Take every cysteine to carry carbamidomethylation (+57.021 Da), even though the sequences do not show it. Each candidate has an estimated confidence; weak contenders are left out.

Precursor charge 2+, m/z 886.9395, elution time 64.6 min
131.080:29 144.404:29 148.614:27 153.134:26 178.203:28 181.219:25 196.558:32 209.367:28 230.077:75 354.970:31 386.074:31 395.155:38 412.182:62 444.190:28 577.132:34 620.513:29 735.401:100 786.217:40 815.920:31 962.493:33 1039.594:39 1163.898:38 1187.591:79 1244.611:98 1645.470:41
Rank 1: DNLSVGPEPEPPAPEPK
Certainty: probable
Cleavages seen: 4 of 16
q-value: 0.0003
Taxon: Sparus aurata
Precursor neutral mass: 1771.864 Da
Order not shown by the fragments: D1-N2, L3-V5, P7-E10, P11-K17
Marked peaks: y7 = 735.40, y12 = 1244.61, y11 = 1187.59, b2 = 230.08, b4-H2O = 412.18

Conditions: Species of origin: Sparus aurata. Experimental condition: material: liver; trial: hypoxia; time: 48 h. Protease for the digest: trypsin. Measurements were performed with Q Exactive as the instrument.